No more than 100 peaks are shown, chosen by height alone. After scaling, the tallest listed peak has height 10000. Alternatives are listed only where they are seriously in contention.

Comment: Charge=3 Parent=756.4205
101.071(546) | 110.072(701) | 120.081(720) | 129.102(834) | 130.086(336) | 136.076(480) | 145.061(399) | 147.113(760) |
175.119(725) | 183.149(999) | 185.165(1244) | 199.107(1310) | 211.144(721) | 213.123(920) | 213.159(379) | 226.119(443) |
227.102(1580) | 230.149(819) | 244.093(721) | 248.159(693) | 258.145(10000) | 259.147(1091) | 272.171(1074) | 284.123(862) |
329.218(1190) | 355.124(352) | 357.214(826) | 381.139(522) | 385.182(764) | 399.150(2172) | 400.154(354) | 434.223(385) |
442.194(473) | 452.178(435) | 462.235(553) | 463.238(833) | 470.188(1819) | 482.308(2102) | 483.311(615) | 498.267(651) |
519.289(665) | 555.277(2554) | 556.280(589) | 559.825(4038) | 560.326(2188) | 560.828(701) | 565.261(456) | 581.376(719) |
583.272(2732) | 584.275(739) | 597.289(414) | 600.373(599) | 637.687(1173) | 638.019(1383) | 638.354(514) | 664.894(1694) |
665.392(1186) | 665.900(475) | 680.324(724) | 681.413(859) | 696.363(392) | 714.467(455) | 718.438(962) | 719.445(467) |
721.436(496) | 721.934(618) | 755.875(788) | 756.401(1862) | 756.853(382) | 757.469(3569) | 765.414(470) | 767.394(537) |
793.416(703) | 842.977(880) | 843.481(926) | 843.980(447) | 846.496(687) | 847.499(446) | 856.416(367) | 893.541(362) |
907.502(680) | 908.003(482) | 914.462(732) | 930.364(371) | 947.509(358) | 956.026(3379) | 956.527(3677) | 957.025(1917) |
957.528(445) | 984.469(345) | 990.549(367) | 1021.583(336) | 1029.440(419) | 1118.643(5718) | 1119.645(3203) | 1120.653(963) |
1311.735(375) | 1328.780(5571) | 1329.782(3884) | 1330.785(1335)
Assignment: SGLVPEGDALPIPGAHRPGVVTK, probability 99%
PTMs: none
Elemental formula: C101H167N29O30
Calculated monoisotopic mass: 2266.2434 Da
Error: -1.6 ppm
Explained intensity: 67%
Protein's organism: Homo sapiens
Neutral mass: 2266.240 Da
Stretches of unproven order: S1-G2, G7-A9, P11-I12, G14-R17, P18-V21
Identified fragments:
147.113	y1
248.159	y2
600.373	y6
1021.583	y10
1118.643	y11
559.825	y11 2+
1328.780	y13
664.894	y13 2+
721.436	y14 2+
842.977	y17 2+
907.502	y18 2+
956.026	y19 2+
145.061	b2
258.145	b3
357.214	b4
129.102	y1-H2O
130.086	y1-NH3
329.218	y3-H2O
230.149	a3
183.149	internal LP-CO
185.165	internal LV-CO
199.107	internal PE-CO
211.144	internal LP
213.159	internal LV
226.119	internal PGA
227.102	internal PE
244.093	internal GDA
284.123	internal PEG
399.150	internal PEGD
470.188	internal PEGDA
583.272	internal PEGDAL
110.072	immonium H
259.147	b3 M+1
400.154	internal PEGD M+1
560.326	y11 2+ M+1
560.828	y11 2+ M+2
584.275	internal PEGDAL M+1
665.392	y13 2+ M+1
721.934	y14 2+ M+1
843.481	y17 2+ M+1
843.980	y17 2+ M+2
908.003	y18 2+ M+1
956.527	y19 2+ M+1
957.025	y19 2+ M+2
957.528	y19 2+ M+3
1119.645	y11 M+1
1120.653	y11 M+2
1329.782	y13 M+1
1330.785	y13 M+2

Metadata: Sample from Homo sapiens. Conditions of this sample: material: liver tissue; method: LC-MS/MS, Q Exactive HF. The method of fragmentation was HCD.